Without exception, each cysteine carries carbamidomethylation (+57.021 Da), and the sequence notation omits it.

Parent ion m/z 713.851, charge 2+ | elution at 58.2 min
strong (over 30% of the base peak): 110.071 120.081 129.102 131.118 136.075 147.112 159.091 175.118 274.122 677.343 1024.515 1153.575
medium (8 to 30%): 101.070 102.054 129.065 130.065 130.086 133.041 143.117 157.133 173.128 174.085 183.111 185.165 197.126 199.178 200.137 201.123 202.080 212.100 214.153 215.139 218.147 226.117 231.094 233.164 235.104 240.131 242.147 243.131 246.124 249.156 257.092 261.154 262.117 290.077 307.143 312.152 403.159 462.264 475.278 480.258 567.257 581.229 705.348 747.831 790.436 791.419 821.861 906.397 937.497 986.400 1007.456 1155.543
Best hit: LCESFISDSGIAK (very high, 99%)
Molecular formula: C61H99N15O22S; Calculated mass: 1425.6810 Da; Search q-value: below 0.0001; Source protein: Uncharacterized protein (100122875, A0A7M7INM5); Position in protein: 94-106; Species: Nasonia vitripennis
Labelled peaks: {"E immonium": 102.054, "F immonium": 120.081, "y1-H2O": 129.102, "y1-NH3": 130.086, "C(cam) immonium": 133.041, "y1": 147.112, "y2-H2O": 200.137, "y2-NH3": 201.123, "y2": 218.147, "int GIA": 242.147, "a2": 246.124, "b2": 274.122, "b3": 403.159, "y5": 475.278, "y7": 677.343, "parent-NH3 2+": 705.348, "y8": 790.436, "y9": 937.497, "y10": 1024.515, "y11": 1153.575}

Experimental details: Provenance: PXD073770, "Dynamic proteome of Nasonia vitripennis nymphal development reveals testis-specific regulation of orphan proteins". The origin of the sample is Nasonia vitripennis. Enzyme: trypsin. The mass spectrometer was Q Exactive HF.